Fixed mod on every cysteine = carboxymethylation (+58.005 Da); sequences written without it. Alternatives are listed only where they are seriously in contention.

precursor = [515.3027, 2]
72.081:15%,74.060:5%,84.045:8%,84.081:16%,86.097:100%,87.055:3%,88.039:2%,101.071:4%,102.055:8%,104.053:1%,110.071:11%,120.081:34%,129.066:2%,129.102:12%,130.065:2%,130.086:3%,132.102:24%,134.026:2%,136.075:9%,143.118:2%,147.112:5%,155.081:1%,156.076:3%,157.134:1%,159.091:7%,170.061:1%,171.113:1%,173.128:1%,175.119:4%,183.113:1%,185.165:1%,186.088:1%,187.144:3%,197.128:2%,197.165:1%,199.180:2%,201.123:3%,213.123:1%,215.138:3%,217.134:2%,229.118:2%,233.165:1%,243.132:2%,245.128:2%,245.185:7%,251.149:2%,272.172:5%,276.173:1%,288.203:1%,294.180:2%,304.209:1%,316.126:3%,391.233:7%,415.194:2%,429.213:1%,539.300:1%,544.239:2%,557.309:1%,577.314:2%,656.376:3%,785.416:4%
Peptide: KIWEVELI
ID confidence: 50%
Labelled peaks: Imm-V (72.081), Imm-E-H2O (84.045), Imm-K-NH3 (84.081), Imm-L/I (86.097), Imm-E (102.055), y1 (132.102), Imm-W (159.091), int EV-CO (201.123), int EL-CO (215.138), int EV (229.118), int EL (243.132), y2 (245.185), int WE (316.126), int WEV (415.194), int IWE (429.213), b4-H2O (539.300), int WEVE (544.239), b4 (557.309), b5 (656.376), b6 (785.416)

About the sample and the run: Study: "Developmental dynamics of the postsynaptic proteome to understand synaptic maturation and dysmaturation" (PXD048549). Species in the dataset: Callithrix jacchus and Mus musculus. Recorded for this sample: health: normal; time: adult; extract: postsynaptic density fraction. The protein sample was treated with trypsin for digestion. Spectra from Q Exactive HF-X, fragmentation method HCD.